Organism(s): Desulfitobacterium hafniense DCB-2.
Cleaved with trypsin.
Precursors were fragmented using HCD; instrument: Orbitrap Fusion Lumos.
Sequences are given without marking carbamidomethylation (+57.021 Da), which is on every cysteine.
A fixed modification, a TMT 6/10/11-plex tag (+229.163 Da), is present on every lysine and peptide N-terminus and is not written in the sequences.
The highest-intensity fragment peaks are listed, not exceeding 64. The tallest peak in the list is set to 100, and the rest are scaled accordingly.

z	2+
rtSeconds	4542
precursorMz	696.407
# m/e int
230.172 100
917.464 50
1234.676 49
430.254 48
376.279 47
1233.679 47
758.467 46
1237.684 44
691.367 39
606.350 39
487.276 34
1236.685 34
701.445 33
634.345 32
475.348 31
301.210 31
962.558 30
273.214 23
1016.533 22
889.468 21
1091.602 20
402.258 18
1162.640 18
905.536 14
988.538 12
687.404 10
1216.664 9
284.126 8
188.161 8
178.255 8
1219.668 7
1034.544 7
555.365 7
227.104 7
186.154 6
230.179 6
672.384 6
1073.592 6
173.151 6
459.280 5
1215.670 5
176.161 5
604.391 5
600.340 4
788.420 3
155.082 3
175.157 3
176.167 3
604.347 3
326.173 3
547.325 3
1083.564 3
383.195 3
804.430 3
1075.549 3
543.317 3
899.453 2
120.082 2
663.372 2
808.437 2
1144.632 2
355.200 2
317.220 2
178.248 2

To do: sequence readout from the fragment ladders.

The precursor m/z of 696.407 at charge 2+ translates to a neutral mass of 1390.799 Da.

y series | from C-terminus | start H2O + H+ (19.018):
y1 376.279: +357.261 = K(+229.16)
y2 475.348: +99.069 = V
y3 604.391: +129.043 = E
y4 701.445: +97.054 = P
y5 758.467: +57.022 = G
y6 905.536: +147.069 = F
y7 962.558: +57.022 = G
y8 1091.602: +129.044 = E
Difference between MH+ and the last y ion: 300.20 = A with the terminal +229.16

Stepping through the b ions from the N-terminus, beginning from a proton (1.007):
b1 301.210: +300.203 = A with the terminal +229.16
b2 430.254: +129.044 = E
b3 487.276: +57.022 = G
b4 634.345: +147.069 = F
b5 691.367: +57.022 = G
b6 788.420: +97.053 = P
b7 917.464: +129.044 = E
b8 1016.533: +99.069 = V
Gap between the last b ion and the whole peptide (MH+, less water): 357.26 = K(+229.16)

The matched sequence, AEGFGPEVK, has a theoretical mass of 1390.786 Da.

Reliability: very high
Assigned peaks: 230.172 (tag ion); 917.464 (b7); 430.254 (b2); 376.279 (y1); 758.467 (y5); 691.367 (b5); 606.350 (a4); 487.276 (b3); 701.445 (y4); 634.345 (b4); 475.348 (y2); 301.210 (b1); 962.558 (y7); 273.214 (a1); 1016.533 (b8); 889.468 (a7); 1091.602 (y8); 402.258 (a2); 905.536 (y6); 988.538 (a8); 687.404 (precursor-H2O²⁺); 284.126 (int GPE); 227.104 (int PE); 1073.592 (y8-H2O); 459.280 (a3); 604.391 (y3); 788.420 (b6); 155.082 (int GP); 326.173 (int PEV); 383.195 (int GPEV); 899.453 (b7-H2O); 120.082 (immonium F); 663.372 (a5)